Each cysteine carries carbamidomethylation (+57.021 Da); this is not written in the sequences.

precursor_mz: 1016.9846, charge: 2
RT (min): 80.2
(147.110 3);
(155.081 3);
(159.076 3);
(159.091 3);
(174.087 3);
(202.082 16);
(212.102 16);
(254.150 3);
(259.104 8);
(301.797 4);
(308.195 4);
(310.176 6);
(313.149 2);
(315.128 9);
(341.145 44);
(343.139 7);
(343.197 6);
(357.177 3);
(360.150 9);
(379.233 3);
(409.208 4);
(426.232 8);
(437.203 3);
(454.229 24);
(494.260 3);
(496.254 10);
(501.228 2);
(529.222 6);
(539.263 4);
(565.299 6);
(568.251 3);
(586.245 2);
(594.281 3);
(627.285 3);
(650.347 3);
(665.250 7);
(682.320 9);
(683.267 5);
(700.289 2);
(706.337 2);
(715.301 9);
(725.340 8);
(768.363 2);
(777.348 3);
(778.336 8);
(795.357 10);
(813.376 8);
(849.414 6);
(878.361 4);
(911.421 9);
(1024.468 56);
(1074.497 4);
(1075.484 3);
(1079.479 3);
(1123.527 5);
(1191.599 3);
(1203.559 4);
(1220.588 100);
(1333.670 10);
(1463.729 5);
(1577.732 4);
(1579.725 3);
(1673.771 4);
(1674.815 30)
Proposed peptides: {"NSGTPNEIPVPNMWWYK": 0.99}
Elemental formula: C94H133N23O26S
Precursor error: +1.7 ppm
Matched intensity: 67%
Bond coverage: 11 of 16
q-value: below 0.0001
From protein: Amine oxidase domain-containing protein (SMACR_03182, A0A8S9A187)
Precursor neutral mass: 2031.955 Da
Order not fixed by the main ion series: N1-S2, P5-E7, P11-N12, M13-W14
Fragment assignments: 147.110 y1, 159.076 internal-GT, 159.091 imm. W, 174.087 a2, 202.082 b2, 212.102 internal-PN, 259.104 b3, 310.176 y2, 313.149 internal-TPN, 341.145 internal-PNE, 357.177 internal-NEI, 360.150 b4, 454.229 internal-PNEI, 496.254 y3, 529.222 internal-PNMW, 539.263 internal-PVPNM, 650.347 internal-PNEIPV, 683.267 b7-NH3, 700.289 b7, 715.301 internal-PNMWW, 725.340 internal-PVPNMW, 795.357 b8-H2O, 813.376 b8, 878.361 internal-PNMWWY, 1024.468 y7, 1123.527 y8, 1203.559 b12-NH3, 1220.588 b12, 1333.670 y10

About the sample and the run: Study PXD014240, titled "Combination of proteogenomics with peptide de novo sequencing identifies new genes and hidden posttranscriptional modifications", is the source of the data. The sample is from Sordaria macrospora. Experimental condition: strain: R19027 (wild type); genotype: wild type; genome: PRJNA391581; material: mycelium; time: 7 days; medium: BMM liquid medium; method: trypsin digestion, pH 8. Protein digestion was performed with trypsin.